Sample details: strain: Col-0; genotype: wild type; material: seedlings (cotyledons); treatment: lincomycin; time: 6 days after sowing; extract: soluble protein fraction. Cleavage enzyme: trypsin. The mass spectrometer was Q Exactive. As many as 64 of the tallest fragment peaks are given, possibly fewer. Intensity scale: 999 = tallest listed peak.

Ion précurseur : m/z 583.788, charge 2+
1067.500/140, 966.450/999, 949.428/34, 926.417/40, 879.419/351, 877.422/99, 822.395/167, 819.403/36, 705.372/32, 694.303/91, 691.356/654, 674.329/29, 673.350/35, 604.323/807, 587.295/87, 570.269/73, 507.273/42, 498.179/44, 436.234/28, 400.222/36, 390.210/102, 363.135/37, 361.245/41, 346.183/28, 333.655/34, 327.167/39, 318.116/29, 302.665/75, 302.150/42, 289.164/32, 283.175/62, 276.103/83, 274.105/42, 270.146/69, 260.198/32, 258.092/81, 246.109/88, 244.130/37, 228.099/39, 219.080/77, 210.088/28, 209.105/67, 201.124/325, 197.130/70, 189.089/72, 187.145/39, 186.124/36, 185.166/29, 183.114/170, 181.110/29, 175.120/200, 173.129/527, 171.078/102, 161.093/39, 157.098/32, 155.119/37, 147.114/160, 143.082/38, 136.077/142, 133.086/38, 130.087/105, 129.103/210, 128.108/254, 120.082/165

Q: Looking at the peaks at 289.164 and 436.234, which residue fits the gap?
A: Gap of 147.070 observed, consistent with residue mass 147.068 for phenylalanine (F).

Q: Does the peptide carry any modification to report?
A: No modification to report.

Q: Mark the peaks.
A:
120.082,immonium F
161.093,internal TS-CO
171.078,internal TS-H2O
173.129,a2
175.120,y1
183.114,b2-H2O
189.089,internal TS
201.124,b2
219.080,internal MS
228.099,internal TSG-H2O
246.109,internal TSG
258.092,internal SGM-H2O
270.146,b3-H2O
276.103,internal SGM
289.164,y2
302.665,y5++
327.167,b4-H2O
346.183,y6++
363.135,internal SGMS
436.234,y3
507.273,y4
587.295,y5-NH3
604.323,y5
673.350,y6-H2O
674.329,y6-NH3
691.356,y6
822.395,y7
879.419,y8
949.428,y9-NH3
966.450,y9
1067.500,y10

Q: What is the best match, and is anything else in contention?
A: VTSGMSPAFNR [0.99]